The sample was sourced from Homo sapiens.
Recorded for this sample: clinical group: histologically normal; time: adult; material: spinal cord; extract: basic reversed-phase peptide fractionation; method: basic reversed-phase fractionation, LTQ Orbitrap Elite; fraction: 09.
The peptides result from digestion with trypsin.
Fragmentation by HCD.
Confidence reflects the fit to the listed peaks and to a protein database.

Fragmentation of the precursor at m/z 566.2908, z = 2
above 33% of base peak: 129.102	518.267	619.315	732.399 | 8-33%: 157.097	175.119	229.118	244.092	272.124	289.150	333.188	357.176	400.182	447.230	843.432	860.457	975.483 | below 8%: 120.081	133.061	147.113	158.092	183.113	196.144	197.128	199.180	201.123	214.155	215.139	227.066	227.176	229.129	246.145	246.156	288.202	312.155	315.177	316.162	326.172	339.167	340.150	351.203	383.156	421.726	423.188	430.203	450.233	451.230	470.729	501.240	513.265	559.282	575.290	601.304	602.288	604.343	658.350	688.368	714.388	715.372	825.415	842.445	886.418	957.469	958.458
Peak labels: 129.102 is a1, 157.097 is b1, 158.092 is y1-NH3, 175.119 is y1, 197.128 is internal-LT-H2O, 215.139 is internal-LT, 229.129 is y2-NH3, 244.092 is internal-DQ, 246.156 is y2, 272.124 is b2, 315.177 is y3-H2O, 316.162 is y3-NH3, 333.188 is y3, 357.176 is internal-DQL, 383.156 is b3-NH3, 400.182 is b3, 421.726 is y8-H2O++, 430.203 is y4-NH3, 447.230 is y4, 501.240 is y5-NH3, 513.265 is b4, 518.267 is y5, 601.304 is y6-H2O, 602.288 is y6-NH3, 619.315 is y6, 714.388 is y7-H2O, 715.372 is y7-NH3, 732.399 is y7, 842.445 is y8-H2O, 843.432 is y8-NH3, 860.457 is y8, 886.418 is b8, 957.469 is b9, 958.458 is y9-NH3, 975.483 is y9
Proposed peptide: [Carbamyl]-LDQLTANSAR
Certainty: 0.99
Modified residues: carbamylation on the N-terminus | Chemical formula: C45H78N16O18 | Theoretical neutral mass: 1130.5680 Da | Bonds covered: 9 of 9 | Neutral mass: 1130.567 Da | Order not fixed by the main ion series: none